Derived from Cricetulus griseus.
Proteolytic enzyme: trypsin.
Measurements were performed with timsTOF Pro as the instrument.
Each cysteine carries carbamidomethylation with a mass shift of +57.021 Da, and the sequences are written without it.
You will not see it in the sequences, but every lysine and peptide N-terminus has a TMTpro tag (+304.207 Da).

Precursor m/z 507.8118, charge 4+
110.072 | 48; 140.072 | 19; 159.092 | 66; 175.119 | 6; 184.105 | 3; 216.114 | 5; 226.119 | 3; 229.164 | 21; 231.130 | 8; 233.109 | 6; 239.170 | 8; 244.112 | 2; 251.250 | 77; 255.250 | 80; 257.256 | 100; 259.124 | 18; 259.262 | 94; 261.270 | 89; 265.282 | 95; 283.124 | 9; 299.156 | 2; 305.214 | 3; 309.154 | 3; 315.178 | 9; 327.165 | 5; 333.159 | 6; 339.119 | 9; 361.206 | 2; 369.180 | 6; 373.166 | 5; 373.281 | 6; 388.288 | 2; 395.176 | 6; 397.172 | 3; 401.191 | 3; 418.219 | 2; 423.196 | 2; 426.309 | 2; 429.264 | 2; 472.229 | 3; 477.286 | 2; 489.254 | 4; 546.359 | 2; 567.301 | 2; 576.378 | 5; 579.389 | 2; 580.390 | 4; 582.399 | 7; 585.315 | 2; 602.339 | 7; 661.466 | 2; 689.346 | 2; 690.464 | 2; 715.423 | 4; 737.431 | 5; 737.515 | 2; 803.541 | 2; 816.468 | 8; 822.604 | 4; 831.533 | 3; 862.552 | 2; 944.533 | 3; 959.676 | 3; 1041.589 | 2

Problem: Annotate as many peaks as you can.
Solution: y1+ +R (175.119); y3+ +GW (418.219); y4+ +A (489.254); y5+ +I (602.339); y6+ +I (715.423); y7+ +T (816.468); y8+ +Q (944.533); y9+ +P (1041.589); b1+ +K (737.515); y3-NH3+ (401.191); y4-NH3+ (472.229); y5-NH3+ (585.315); a2+ (822.604); a3+ (959.676); imm(H) (110.072); imm(W) (159.092); intact tag (305.214)

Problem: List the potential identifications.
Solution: KIHPQTIIAGWR
Estimated probability: 0.99

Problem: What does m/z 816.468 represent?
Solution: mz=816.468; ion=y7+; description=the last 7 residues (TIIAGWR), charge 1+